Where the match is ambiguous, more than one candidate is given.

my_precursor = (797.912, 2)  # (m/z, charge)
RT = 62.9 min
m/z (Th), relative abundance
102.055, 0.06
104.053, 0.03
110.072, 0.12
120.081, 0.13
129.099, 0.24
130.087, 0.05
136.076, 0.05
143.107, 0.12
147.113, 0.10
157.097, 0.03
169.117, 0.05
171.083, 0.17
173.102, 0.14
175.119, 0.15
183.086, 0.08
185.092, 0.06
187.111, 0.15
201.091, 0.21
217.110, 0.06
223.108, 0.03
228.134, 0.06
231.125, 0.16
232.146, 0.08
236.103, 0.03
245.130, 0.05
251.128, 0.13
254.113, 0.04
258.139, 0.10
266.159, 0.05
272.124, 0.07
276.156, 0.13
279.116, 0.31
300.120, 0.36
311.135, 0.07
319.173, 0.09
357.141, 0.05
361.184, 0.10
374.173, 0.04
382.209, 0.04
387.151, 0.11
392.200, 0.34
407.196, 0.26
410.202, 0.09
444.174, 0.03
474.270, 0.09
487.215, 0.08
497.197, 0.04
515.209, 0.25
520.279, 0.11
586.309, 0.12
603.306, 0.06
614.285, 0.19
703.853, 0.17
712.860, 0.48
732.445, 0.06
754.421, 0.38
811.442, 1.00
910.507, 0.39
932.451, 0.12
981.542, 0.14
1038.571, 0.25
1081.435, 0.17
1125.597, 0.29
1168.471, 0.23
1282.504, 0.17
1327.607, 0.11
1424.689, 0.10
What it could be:
- GLP[+15.9949]GESGAVGPAGPIGSR [70%]
Measured neutral mass: 1593.809 Da
Peak annotations: 811.44 -> y(9)+; 712.86 -> y(16)++; 910.51 -> y(10)+; 754.42 -> y(8)+; 300.12 -> int. P[+15.9949]GE; 1125.60 -> y(13)+; 1038.57 -> y(12)+; 515.21 -> int. P[+15.9949]GESGA; 614.29 -> b(7)+; 703.85 -> y(16)-H2O++; 175.12 -> y(1)+; 981.54 -> y(11)+; 387.15 -> int. P[+15.9949]GES; 319.17 -> y(3)+; 228.13 -> int. GAV; 102.06 -> Imm-E; 444.17 -> int. P[+15.9949]GESG

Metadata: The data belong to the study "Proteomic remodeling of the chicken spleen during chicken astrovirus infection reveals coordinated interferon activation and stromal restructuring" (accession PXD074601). Origin (species): Gallus gallus. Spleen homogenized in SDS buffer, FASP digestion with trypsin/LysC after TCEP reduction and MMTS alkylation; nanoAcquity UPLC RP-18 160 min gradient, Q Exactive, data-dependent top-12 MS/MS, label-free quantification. Sample details: strain: specific-pathogen-free White Leghorn; material: spleen; time: 4 days post-infection. Protein digestion was performed with trypsin. The peptides were measured on Q Exactive.